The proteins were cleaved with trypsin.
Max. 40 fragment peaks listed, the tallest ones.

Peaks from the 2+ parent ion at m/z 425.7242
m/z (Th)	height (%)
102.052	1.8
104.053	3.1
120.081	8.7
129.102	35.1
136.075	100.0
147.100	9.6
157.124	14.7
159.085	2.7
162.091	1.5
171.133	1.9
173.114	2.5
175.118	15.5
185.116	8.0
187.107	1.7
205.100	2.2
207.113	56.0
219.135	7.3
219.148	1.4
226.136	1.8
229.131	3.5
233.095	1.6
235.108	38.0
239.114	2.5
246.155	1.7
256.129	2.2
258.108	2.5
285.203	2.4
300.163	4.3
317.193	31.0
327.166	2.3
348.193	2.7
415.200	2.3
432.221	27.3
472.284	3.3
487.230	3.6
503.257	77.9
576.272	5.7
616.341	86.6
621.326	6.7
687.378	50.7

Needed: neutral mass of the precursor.
It is 849.434 Da, since (m/z − 1.00728) × 2 gives that value.

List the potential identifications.
- YAIADAAR: 99%

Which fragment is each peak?
175.12 -> y_1, 246.16 -> y_2, 317.19 -> y_3, 432.22 -> y_4, 503.26 -> y_5, 616.34 -> y_6, 687.38 -> y_7, 235.11 -> b_2, 348.19 -> b_3, 229.13 -> y_2-NH3, 300.16 -> y_3-NH3, 207.11 -> a_2, 258.11 -> internal ADA, 136.08 -> Imm-Y

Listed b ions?
b2 and b3.

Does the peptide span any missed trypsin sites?
Zero missed sites.

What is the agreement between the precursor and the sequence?
Taking 425.7245 as the calculated m/z, the error equals -0.7 ppm.